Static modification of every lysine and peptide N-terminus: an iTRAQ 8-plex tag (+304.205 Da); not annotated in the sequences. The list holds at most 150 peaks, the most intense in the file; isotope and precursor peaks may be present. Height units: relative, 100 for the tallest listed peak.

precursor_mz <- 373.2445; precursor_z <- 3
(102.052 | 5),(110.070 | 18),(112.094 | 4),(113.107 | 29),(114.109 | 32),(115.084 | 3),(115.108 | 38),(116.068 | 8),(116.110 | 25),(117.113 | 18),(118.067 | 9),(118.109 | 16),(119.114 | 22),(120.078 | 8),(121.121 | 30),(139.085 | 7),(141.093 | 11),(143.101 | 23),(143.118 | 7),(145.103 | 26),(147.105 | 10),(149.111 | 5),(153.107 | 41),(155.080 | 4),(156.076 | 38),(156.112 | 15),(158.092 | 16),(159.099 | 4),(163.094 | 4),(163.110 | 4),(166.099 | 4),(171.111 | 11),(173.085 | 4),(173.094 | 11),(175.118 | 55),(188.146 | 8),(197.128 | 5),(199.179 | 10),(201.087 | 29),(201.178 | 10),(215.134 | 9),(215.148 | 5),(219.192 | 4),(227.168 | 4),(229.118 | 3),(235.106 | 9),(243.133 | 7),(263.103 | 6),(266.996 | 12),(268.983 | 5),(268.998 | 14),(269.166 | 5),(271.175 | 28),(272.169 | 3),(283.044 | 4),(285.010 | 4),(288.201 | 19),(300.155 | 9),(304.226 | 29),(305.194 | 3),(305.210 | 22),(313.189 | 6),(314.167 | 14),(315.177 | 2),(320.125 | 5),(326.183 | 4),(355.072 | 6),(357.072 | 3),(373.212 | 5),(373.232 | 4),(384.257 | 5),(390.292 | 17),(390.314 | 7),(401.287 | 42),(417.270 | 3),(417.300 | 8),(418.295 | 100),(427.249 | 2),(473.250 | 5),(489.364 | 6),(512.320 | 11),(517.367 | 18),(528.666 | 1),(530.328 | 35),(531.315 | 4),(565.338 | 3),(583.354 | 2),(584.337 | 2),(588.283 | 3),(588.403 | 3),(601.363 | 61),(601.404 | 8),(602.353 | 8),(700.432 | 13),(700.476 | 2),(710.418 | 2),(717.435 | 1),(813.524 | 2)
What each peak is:
ion	m/z
y1 +R	175.118
y2 +L	288.201
y3 +I	401.287
y4 +E	530.328
y5 +A	601.363
y6 +V	700.432
b1 +L	418.295
b2 +V	517.367
b3 +A	588.403
b4 +E	717.435
y1-NH3	158.092
y2-NH3	271.175
y3-NH3	384.257
y4-H2O	512.320
y5-H2O	583.354
y5-NH3	584.337
a2	489.364
internal-VA-CO	143.118
internal-VA	171.111
internal-AE	201.087
internal-EI	243.133
internal-VAE	300.155
internal-AEI	314.167
intact tag	305.210
reporter ion	113.107
reporter ion	114.109
reporter ion	115.108
reporter ion	116.110
reporter ion	117.113
reporter ion	118.109
reporter ion	119.114
reporter ion	121.121
Top hit: LVAEILR
Confidence: almost certain
PTMs: only the fixed ones; Chemical formula: C44[13C]7H92N13[15N]O13; Mass error: -5.1 ppm; Matched intensity: 58%; Bond coverage: 6 of 6; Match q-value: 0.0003; Order not fixed by the main ion series: none

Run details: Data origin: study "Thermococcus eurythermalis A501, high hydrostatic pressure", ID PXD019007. The sample material stems from Thermococcus eurythermalis. Protease: trypsin. For these measurements the instrument was TripleTOF 5600.